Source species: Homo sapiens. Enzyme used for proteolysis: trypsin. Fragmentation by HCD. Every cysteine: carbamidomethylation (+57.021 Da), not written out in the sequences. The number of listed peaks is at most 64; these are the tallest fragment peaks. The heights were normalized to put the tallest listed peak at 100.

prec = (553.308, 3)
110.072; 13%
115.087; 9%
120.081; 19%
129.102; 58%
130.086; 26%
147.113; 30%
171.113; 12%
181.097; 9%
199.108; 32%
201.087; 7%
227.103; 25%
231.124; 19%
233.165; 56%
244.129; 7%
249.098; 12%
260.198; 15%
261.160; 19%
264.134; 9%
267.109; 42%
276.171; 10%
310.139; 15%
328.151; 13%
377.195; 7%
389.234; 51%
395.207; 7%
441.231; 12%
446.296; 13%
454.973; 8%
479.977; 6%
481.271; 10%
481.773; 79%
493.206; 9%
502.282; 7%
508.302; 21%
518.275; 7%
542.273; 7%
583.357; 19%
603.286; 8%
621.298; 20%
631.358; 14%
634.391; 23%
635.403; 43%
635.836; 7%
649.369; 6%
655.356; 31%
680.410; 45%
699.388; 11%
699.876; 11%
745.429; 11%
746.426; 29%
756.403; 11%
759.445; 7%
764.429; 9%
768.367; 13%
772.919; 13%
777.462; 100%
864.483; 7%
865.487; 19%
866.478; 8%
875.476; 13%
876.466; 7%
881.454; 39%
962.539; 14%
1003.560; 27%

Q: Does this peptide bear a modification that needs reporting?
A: Yes. Modification(s): deamidation on Q7.

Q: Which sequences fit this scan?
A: IFKHEPQ(+0.98)PPHSVLK (confident)

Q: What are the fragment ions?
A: {"777.462": "y7", "129.102": "y1-H2O", "233.165": "a2", "389.234": "y7++", "680.410": "y6", "267.109": "internal-HE", "881.454": "b7", "199.108": "internal-EP-CO", "655.356": "b5", "147.113": "y1", "1003.560": "y9", "130.086": "y1-NH3", "227.103": "internal-EP", "508.302": "b4-H2O", "583.357": "y5", "261.160": "b2", "120.081": "F immonium", "260.198": "y2", "631.358": "internal-PPHSVL", "772.919": "y13++", "446.296": "y4", "110.072": "H immonium", "441.231": "b7++", "249.098": "internal-HE-H2O", "756.403": "b13++", "699.876": "b12++", "699.388": "y12++", "276.171": "internal-FK", "493.206": "internal-HEPQ(+0.98)", "759.445": "y7-H2O", "542.273": "internal-FKHE", "395.207": "internal-KHE", "502.282": "y9++", "377.195": "internal-KHE-H2O", "518.275": "internal-PPHSV"}

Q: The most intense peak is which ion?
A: The ion y7 accounts for m/z 777.462: the last 7 residues (PPHSVLK), charge 1+.

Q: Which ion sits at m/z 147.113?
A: The peak at m/z 147.113 belongs to y1, i.e. the last residue (K), charge 1+.

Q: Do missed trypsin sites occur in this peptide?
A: 1 left uncut: after K3.

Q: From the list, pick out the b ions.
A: b2, b5, b7, b12 and b13.